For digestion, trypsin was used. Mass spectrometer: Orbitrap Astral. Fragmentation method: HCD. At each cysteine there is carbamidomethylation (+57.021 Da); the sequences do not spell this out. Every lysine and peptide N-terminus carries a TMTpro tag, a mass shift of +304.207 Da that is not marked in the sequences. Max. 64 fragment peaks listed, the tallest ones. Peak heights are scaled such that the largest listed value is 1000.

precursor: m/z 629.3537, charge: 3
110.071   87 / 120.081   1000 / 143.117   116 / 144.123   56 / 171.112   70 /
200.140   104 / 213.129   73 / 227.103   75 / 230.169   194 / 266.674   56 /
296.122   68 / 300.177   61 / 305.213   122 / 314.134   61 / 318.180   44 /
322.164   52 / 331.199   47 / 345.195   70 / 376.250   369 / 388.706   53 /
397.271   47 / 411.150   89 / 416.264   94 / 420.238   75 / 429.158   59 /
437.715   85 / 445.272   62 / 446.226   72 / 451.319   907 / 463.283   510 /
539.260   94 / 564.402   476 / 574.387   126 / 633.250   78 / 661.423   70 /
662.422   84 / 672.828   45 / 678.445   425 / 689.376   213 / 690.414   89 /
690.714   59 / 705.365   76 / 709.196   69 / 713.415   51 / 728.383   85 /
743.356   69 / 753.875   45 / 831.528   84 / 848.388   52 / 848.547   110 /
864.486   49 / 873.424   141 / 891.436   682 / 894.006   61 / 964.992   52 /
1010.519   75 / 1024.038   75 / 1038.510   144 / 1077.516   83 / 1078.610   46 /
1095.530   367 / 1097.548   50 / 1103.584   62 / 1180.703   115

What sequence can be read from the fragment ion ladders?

For the precursor at m/z 629.3537 in charge state 3+, the neutral mass is 1885.039 Da.

y ions: C-terminus first, starting mass water plus a proton (19.018):
y1 451.319: +432.301 = K(+304.21)
y2 564.402: +113.083 = L/I
y3 678.445: +114.043 = N
y5 848.547: +170.102 = a mass that would fit A + V, or G + L/I
Between the last y ion and the whole peptide (MH+): 1037.50 = a gap, not read here

b ladder from the N-terminus, baseline proton = 1.007:
b1 376.250: +375.243 = A with the terminal +304.21
b2 463.283: +87.033 = S
b4 689.376: +226.093 = a mass that would fit E + P
b6 891.436: +202.060 = a mass that would fit A + M, or D + S
b7 1038.510: +147.074 = F
b8 1095.530: +57.020 = G

Between the cleavages of b 1095.530 and y 678.445, by the precursor mass: 113.08 = L/I

What the steps support is AS{226.093}{202.060}FGLNLK; they leave the rest open. Read L as L or I.

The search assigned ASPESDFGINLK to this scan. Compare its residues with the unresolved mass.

PE accounts for the 226.093 gap (calc. 226.095).
SD accounts for the 202.060 gap (calc. 202.059).
Calculated mass 1885.044 Da; observed 1885.039 Da.

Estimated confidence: near certain
Interpreted peaks: 451.319 = y1, 564.402 = y2, 678.445 = y3, 848.547 = y5, 376.250 = b1, 463.283 = b2, 689.376 = b4, 891.436 = b6, 1038.510 = b7, 1095.530 = b8, 661.423 = y3-NH3, 831.528 = y5-NH3, 416.264 = y5-NH3^2, 445.272 = b2-H2O, 873.424 = b6-H2O, 1077.516 = b8-H2O, 143.117 = internal-GI-CO, 171.112 = internal-GI, 227.103 = internal-PE, 296.122 = internal-SPE-H2O, 314.134 = internal-SPE, 318.180 = internal-FGI, 429.158 = internal-PESD, 633.250 = internal-PESDFG, 120.081 = imm. F, 305.213 = intact tag